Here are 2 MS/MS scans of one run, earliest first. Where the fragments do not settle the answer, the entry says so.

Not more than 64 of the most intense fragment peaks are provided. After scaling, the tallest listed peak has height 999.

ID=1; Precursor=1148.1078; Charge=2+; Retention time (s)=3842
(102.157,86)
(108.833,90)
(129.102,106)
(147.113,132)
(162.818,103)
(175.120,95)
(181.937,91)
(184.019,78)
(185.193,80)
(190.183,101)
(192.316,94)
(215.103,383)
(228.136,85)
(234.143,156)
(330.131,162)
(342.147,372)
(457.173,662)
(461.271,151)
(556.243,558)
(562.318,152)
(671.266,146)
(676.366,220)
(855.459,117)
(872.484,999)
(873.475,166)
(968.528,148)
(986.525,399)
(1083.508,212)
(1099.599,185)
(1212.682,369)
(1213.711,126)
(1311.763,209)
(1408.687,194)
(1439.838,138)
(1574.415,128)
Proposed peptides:
* C[Pyro-carbamidomethyl]VVDVDANKVILNPVNTNLSK [70%]
Identified fragments:
- 147.113: y_1 +K
- 234.143: y_2 +S
- 461.271: y_4 +NL
- 562.318: y_5 +T
- 676.366: y_6 +N
- 872.484: y_8 +PV
- 986.525: y_9 +N
- 1099.599: y_10 +L
- 1212.682: y_11 +I
- 1311.763: y_12 +V
- 1439.838: y_13 +K
- 342.147: b_3 +C[Pyro-carbamidomethyl]VV
- 457.173: b_4 +D
- 556.243: b_5 +V
- 671.266: b_6 +D
- 1083.508: b_10
- 129.102: y_1-H2O
- 855.459: y_8-NH3
- 968.528: y_9-H2O
- 215.103: int(VD)
- 330.131: int(DVD)

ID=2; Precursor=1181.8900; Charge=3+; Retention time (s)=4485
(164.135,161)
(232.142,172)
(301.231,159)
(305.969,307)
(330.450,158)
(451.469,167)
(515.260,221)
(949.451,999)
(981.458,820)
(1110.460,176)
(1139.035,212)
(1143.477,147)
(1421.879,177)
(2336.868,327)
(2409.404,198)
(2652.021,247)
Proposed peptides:
* VAEEFFTSLELSPMPPEFWEGSM[Oxidation]LEKPADGR with an M+1 precursor [45%]
* VAEEFFTSLELSPMP[Oxidation]PEFWEGSMLEKPADGR with an M+1 precursor [5%]
* VAEEFFTSLELSPMPP[Oxidation]EFWEGSMLEKPADGR with an M+1 precursor [5%]
Too few site-determining ions to place the modification firmly.
Identified fragments, assuming the first:
- 232.142: y_2 +GR
- 515.260: y_5 +PAD
- 981.458: y_17++
- 1139.035: y_20++ +SPM
- 949.451: y_17-CH4SO++

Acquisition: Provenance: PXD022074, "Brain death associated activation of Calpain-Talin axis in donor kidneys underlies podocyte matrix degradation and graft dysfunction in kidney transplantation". The sample originates from Homo sapiens. Conditions of this sample: run type: fraction series; material: kidney cortex biopsy, pooled; fraction: gel slice 05. Enzyme: trypsin. The mass spectrometer used for acquisition was Q Exactive HF.